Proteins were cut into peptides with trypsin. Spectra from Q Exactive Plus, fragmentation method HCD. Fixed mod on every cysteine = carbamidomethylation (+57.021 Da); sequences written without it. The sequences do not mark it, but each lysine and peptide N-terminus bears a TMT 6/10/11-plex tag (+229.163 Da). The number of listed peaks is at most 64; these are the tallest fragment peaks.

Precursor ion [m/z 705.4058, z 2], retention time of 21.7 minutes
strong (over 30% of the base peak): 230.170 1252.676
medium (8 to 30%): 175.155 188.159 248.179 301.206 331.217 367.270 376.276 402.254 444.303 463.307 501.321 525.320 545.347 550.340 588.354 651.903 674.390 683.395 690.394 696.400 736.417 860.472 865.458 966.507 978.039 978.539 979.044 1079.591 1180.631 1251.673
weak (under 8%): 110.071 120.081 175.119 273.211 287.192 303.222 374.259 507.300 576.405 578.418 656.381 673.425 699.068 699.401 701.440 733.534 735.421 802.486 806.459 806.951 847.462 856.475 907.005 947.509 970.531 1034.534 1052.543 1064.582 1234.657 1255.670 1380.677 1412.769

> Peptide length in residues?
8 residues long.

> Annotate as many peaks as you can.
y1 +K 376.276, y2 +S 463.307, y3 +S 550.340, y4 +W 736.417, y5 +E 865.458, y6 +T 966.507, y7 +L 1079.591, b1 +T 331.217, b2 +L 444.303, b3 +T 545.347, b4 +E 674.390, b5 +W 860.472, b6 +S 947.509, b7 +S 1034.534, b4-H2O 656.381, a1 303.222, prec-H2O++ 696.400, intact tag 230.170

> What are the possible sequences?
TLTEWSSK 0.99
Apparently also in the isolation window: ATVSITFDNSDKK/3 at m/z 705.08, with b2 402.254, b3 501.321, b4 588.354, b5 701.440, y2 733.534, b6 802.486, b8 1064.582, b11 1380.677, y8 1412.769